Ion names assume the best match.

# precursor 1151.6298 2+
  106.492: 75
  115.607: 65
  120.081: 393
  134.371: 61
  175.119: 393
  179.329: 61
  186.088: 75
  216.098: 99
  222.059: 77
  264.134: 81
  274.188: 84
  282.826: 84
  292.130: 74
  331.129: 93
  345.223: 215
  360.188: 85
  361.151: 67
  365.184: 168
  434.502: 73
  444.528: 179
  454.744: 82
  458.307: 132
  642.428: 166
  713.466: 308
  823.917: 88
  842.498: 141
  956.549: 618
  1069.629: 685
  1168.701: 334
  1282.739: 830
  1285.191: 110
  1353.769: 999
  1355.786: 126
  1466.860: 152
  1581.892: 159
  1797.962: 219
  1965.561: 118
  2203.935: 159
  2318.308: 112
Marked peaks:
120.081  imm F
175.119  y1
186.088  int. AN
216.098  int. SGA
274.188  y2
292.130  int. SGF
345.223  y3
458.307  y4
642.428  y6
713.466  y7
956.549  y9
1069.629  y10
1168.701  y11
1282.739  y12
1353.769  y13
1466.860  y14
1581.892  y15
Proposed peptide: ITSGFSGADLANVINEAALLAVR
Probability correct: 0.99
Calculated mass: 2301.2329 Da | Matched intensity: 71% | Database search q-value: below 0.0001 | Protein: ATP-dependent zinc metalloprotease FtsH (ftsH, A0AA87TEG4) | Position in protein: 409-431 | Order taken from the database: I1-A8, N15-E16, A18-L19

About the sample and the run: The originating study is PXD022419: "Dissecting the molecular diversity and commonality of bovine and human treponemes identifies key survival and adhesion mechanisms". Recorded for this sample: material: cell pellet. Protease for the digest: trypsin. Measured on Q Exactive.